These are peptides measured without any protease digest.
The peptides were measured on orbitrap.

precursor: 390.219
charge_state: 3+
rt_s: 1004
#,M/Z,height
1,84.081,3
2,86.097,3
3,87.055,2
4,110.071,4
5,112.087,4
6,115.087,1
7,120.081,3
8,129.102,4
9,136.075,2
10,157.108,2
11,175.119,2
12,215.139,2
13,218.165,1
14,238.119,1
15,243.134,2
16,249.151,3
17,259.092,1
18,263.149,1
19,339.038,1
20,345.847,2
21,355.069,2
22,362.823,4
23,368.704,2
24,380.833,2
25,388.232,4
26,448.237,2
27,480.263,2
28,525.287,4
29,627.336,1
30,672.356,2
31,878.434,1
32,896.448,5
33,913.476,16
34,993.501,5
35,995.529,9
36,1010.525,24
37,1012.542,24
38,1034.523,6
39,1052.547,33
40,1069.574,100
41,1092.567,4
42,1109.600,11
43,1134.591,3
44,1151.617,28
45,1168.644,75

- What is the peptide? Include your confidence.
  - RPSRFHNRV: very strong

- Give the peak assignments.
  m/z 388.232: y3
m/z 525.287: y4
m/z 263.149: y4++
m/z 672.356: y5
m/z 1012.542: y8
m/z 249.151: b4++
m/z 448.237: b7++
m/z 995.529: y8-NH3
m/z 480.263: b4-NH3
m/z 627.336: b5-NH3
m/z 878.434: b7-NH3
m/z 1034.523: b8-NH3
m/z 1168.644: precursor
m/z 87.055: imm. N
m/z 110.071: imm. H
m/z 112.087: imm. R-NH3
m/z 120.081: imm. F

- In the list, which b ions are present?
  b4 and b7.

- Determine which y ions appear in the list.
  y3, y4, y5 and y8.

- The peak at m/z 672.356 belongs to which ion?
  The ion y5 accounts for m/z 672.356: the last 5 residues (FHNRV), charge 1+.